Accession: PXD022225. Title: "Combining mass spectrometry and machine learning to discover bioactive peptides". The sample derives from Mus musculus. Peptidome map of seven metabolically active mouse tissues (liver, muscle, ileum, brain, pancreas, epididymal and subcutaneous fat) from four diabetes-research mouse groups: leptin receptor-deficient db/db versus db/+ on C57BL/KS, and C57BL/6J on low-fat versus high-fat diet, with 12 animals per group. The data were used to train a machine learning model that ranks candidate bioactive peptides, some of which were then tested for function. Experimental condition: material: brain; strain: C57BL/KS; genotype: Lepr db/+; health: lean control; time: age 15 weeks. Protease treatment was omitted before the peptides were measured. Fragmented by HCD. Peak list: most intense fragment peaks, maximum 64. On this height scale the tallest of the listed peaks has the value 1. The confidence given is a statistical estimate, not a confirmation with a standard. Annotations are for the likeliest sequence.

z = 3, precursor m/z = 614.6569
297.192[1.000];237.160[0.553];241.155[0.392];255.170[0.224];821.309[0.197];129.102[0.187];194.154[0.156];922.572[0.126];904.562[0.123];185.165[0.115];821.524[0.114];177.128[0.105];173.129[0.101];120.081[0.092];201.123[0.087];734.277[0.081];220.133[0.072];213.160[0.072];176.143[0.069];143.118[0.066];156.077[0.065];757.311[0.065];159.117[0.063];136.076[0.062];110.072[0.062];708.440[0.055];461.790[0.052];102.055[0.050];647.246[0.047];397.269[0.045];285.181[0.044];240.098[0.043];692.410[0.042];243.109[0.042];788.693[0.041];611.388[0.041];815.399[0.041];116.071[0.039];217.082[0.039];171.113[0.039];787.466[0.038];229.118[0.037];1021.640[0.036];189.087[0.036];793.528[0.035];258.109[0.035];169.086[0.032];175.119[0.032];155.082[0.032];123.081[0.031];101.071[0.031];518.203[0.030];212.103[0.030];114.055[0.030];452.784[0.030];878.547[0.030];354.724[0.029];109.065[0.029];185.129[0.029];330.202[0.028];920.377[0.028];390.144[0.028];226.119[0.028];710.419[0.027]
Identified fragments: 156.077 -> y1 +H; 243.109 -> y2 +S; 390.144 -> y3 +M(+15.99); 518.203 -> y4 +Q; 647.246 -> y5 +E; 734.277 -> y6 +S; 821.309 -> y7 +S; 920.377 -> y8 +V; 815.399 -> y14++; 213.160 -> b2 +IV; 611.388 -> b5 +LRE; 708.440 -> b6 +P; 354.724 -> b6++; 821.524 -> b7 +I; 922.572 -> b8 +T; 461.790 -> b8++; 1021.640 -> b9 +V; 757.311 -> y7-CH4SO; 297.192 -> b5-H2O++; 904.562 -> b8-H2O; 452.784 -> b8-H2O++; 185.165 -> a2; 793.528 -> a7; 173.129 -> TV-CO internal; 189.087 -> SE-CO internal; 201.123 -> TV internal; 217.082 -> SE internal; 240.098 -> EQ-H2O internal; 258.109 -> EQ internal; 101.071 -> Q immonium; 102.055 -> E immonium; 110.072 -> H immonium
Candidates, best first:
#1 IVLREPITVSSEQM(+15.99)SH 99%
PTMs: oxidation on M14
Calculated mass: 1840.9353 Da
Error: +7.4 ppm
Explained intensity: 52%